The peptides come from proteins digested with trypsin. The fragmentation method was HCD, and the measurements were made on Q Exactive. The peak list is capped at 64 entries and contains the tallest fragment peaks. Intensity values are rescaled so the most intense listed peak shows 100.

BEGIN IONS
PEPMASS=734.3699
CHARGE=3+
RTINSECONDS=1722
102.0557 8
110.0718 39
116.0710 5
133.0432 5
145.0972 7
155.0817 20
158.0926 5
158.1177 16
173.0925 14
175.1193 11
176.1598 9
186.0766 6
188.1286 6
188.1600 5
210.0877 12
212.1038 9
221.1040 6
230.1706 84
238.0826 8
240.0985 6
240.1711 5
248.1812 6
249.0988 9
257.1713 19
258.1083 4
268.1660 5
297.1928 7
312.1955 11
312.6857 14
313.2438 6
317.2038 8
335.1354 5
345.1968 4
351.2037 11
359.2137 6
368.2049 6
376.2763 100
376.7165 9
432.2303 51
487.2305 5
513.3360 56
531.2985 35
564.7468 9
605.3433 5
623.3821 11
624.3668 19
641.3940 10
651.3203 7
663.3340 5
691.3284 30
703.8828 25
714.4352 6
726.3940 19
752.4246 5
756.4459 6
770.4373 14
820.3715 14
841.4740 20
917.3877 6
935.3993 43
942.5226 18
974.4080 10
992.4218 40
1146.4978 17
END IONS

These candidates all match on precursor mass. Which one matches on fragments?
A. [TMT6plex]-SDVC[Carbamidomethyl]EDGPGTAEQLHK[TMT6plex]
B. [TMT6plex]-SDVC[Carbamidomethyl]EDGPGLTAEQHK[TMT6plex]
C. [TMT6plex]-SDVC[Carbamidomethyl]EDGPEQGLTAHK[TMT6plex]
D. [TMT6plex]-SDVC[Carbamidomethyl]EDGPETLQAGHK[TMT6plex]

Final answer: B, [TMT6plex]-SDVC[Carbamidomethyl]EDGPGLTAEQHK[TMT6plex]. b and y ions matched: 12 for A, 16 for B, 11 for C and 12 for D.

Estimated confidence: very strong
Fragment assignments: 376.2763: y1 +K[TMT6plex] | 513.3360: y2 +H | 257.1713: y2^2+ | 641.3940: y3 +Q | 770.4373: y4 +E | 841.4740: y5 +A | 942.5226: y6 +T | 605.3433: y9^2+ +PGL | 317.2038: b1 +[TMT6plex]-S | 432.2303: b2 +D | 531.2985: b3 +V | 691.3284: b4 +C[Carbamidomethyl] | 820.3715: b5 +E | 935.3993: b6 +D | 992.4218: b7 +G | 1146.4978: b9 +PG | 623.3821: y3-H2O | 624.3668: y3-NH3 | 312.6857: y3-NH3^2+ | 752.4246: y4-H2O | 376.7165: y4-H2O^2+ | 917.3877: b6-H2O | 974.4080: b7-H2O | 663.3340: a4 | 145.0972: TA-CO internal | 155.0817: GP internal | 173.0925: TA internal | 212.1038: GPG internal | 240.0985: EQ-H2O internal | 258.1083: EQ internal | 268.1660: PGL internal | 102.0557: E immonium | 110.0718: H immonium | 133.0432: C(cam) immonium | 230.1706: whole tag